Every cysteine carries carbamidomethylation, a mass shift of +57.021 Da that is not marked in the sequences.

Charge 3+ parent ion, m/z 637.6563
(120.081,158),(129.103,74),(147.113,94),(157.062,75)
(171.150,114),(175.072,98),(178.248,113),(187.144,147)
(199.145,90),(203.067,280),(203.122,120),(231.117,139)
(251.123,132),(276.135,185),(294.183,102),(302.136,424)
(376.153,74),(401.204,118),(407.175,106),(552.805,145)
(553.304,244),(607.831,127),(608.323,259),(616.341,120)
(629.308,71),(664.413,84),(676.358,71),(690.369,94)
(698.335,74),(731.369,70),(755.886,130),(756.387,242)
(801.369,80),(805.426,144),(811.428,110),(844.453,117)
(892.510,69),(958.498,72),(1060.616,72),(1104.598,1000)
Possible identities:
1) SDVVMFQPDEVKEIFK: secure
Mods: none
Molecular formula: C87H135N19O27S
Precursor mass error: -1.3 ppm
Protein match: Up-regulated in Daf-2 domain-containing protein (pud-1.2, G5EET8)
Protein's organism: Caenorhabditis elegans
Measured neutral mass: 1909.947 Da
Annotation:
* 1104.598 = y9
* 302.136 = b3
* 203.067 = b2
* 608.323 = y10-NH3^2
* 276.135 = FQ internal
* 120.081 = imm F
* 552.805 = y9^2
* 805.426 = y13^2
* 231.117 = VM internal
* 755.886 = y12^2
* 607.831 = y10-H2O^2
* 203.122 = VM-CO internal
* 401.204 = b4
* 171.150 = VV-CO internal
* 407.175 = MFQ internal
* 294.183 = y2
* 175.072 = a2
* 147.113 = y1
* 690.369 = y11^2
* 199.145 = VV internal
* 664.413 = y5
* 129.103 = y1-H2O
* 698.335 = PDEVKE internal
* 892.510 = y7

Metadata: The biological source of the sample is Caenorhabditis elegans. Conditions of this sample: material: whole body; genotype: wild type; treatment: Escherichia coli OP50 (control); time: 12 h post L4 (young adult); medium: peptone-free medium plates. For digestion, trypsin was used. Spectra were recorded on Orbitrap Fusion Lumos using HCD fragmentation.